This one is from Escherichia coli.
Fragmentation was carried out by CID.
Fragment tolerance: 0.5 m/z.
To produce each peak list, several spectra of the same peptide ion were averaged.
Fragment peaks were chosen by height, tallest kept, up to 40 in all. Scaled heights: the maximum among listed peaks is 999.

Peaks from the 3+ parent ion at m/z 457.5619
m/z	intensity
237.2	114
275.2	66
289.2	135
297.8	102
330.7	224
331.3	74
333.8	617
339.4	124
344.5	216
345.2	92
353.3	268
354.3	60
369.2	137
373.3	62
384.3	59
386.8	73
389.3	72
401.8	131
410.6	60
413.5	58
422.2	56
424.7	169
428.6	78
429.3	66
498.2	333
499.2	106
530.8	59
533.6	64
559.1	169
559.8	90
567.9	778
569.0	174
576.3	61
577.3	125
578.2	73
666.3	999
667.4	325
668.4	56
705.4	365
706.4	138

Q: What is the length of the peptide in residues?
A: It contains 12 residues.

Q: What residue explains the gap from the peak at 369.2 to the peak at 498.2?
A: The interval measures 129.0 and matches glutamate (E), residue mass 129.0.

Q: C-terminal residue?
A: Arginine (R)

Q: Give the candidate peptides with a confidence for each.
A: VHGPWQPAEGHR
Confidence: confident, 99%

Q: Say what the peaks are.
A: 666.3 y6 | 567.9 y10++ | 333.8 y6++ | 705.4 b6 | 498.2 y4 | 667.4 y6 13C | 353.3 b6++ | 424.7 y11+++ | 706.4 b6 13C | 369.2 y3 | 289.2 b5++ | 401.8 b7++ | 577.3 b5 | 237.2 b2 | 499.2 y4 13C

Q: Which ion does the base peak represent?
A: m/z 666.3 is identified as y6, representing the last 6 residues (PAEGHR), charge 1+.

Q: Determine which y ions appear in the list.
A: y3, y4, y6, y10 and y11.

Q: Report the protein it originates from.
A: Glycogen debranching enzyme (glgX, P15067), residues 74 to 85.

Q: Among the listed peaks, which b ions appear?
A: b2, b5, b6 and b7.